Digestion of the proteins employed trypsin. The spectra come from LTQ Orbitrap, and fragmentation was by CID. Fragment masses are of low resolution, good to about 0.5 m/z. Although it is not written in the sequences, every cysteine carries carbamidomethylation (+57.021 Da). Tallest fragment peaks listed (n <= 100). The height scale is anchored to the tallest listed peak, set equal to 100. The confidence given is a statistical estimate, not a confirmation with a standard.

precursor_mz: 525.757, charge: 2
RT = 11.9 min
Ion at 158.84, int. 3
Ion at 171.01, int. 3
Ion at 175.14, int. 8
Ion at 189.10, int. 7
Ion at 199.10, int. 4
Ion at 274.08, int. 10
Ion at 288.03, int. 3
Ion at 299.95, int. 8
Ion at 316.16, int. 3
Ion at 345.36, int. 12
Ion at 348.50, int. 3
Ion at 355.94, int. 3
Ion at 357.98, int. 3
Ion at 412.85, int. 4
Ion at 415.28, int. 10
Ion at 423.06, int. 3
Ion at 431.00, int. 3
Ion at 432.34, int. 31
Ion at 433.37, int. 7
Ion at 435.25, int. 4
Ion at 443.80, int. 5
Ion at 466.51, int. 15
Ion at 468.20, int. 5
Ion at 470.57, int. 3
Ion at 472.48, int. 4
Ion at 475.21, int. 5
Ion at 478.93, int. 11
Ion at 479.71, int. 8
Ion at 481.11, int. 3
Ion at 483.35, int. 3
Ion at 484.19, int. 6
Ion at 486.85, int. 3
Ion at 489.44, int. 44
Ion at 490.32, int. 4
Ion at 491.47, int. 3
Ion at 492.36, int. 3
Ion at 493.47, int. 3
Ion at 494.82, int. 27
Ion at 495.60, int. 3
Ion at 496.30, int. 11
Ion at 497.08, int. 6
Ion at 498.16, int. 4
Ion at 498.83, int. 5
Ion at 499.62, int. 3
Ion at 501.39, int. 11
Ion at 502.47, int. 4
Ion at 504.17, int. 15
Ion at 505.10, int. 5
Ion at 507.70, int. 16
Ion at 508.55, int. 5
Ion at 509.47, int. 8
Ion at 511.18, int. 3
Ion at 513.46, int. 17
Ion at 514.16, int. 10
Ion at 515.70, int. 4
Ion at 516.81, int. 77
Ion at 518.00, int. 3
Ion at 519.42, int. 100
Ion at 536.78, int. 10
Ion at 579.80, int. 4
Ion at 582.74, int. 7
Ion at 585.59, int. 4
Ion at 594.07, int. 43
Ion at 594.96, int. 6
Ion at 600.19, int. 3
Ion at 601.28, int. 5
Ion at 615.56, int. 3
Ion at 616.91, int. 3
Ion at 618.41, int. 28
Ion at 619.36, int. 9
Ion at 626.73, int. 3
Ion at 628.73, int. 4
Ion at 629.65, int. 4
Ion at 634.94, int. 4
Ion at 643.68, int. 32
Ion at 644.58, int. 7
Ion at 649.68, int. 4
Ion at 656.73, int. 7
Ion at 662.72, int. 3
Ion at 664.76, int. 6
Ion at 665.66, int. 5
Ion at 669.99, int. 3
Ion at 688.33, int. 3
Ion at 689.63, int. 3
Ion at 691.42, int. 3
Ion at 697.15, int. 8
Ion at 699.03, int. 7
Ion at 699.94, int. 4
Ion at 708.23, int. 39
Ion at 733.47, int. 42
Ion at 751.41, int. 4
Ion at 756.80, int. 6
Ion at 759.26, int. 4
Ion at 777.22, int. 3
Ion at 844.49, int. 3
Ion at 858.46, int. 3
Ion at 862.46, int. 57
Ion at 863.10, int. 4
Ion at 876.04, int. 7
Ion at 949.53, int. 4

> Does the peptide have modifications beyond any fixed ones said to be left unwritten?
Negative.

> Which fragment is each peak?
y1 175.14
b2 189.10
y3 345.36
y4-NH3 or b4-H2O 415.28
y4 432.34
y9-H2O 2+ 466.51
y5-H2O 501.39
y5-H2O isotope 502.47
parent-H2O 2+ 516.81
y5 519.42
b6-H2O 601.28
y6 618.41
b6 619.36
b7-H2O 688.33
y7 733.47
y8-H2O 844.49
b9-H2O 858.46
y8 862.46
y9 949.53

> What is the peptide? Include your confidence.
TSEDVSSAVR
Certainty: near certain, 99%

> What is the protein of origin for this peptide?
Flagellin N-terminal domain-containing protein (LNN31_05175, A0ABY6HJS2, Acetobacterium wieringae), residues 39 to 48; it is shared, with other genes numbering 2.